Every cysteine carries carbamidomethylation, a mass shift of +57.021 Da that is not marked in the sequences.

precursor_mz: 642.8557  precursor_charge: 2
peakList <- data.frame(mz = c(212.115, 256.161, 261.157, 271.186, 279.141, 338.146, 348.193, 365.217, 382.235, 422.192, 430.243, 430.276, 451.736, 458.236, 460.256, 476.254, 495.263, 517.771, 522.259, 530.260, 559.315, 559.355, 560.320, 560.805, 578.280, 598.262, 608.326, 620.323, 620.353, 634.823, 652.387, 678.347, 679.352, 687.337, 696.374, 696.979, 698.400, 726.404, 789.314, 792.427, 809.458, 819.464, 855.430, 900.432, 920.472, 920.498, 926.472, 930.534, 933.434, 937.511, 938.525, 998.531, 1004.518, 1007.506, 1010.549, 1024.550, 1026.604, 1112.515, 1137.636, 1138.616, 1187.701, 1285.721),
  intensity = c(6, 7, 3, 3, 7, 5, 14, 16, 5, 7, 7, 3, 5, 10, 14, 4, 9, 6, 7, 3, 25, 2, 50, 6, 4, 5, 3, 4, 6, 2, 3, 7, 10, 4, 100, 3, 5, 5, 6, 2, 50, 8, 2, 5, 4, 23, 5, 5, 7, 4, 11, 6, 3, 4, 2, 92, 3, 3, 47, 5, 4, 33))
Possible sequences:
1) FLSQIHEAALR	high, 99%
Modifications: none
Protein match: Myoferlin (Myof, Q69ZN7)
Residues: 716-726
Organism: Mus musculus
Precursor neutral mass: 1283.697 Da
Ions assigned:
261.16: b2
338.15: HEA internal
348.19: b3
430.28: y4
458.24: b4-H2O
460.26: y8-H2O²⁺
476.25: b4
559.32: y5
560.32: y10-H2O²⁺
560.81: y10-NH3²⁺
679.35: y6-NH3
696.37: y6
698.40: a6
726.40: b6
792.43: y7-NH3
809.46: y7
855.43: b7
920.50: y8-NH3
926.47: b8
937.51: y8
1024.55: y9
1137.64: y10

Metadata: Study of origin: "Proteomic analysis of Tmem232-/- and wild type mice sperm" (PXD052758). The material is from Mus musculus. Sample details: material: sperm from caudal epididymis; time: 8 weeks old; multiplexed genotypes: Tmem232 knockout and wild type. Enzymatic digestion was performed using trypsin. Tandem mass spectra were obtained on timsTOF Pro. Multiply charged fragments may be listed at their singly charged m/z, since the data were charge-deconvoluted.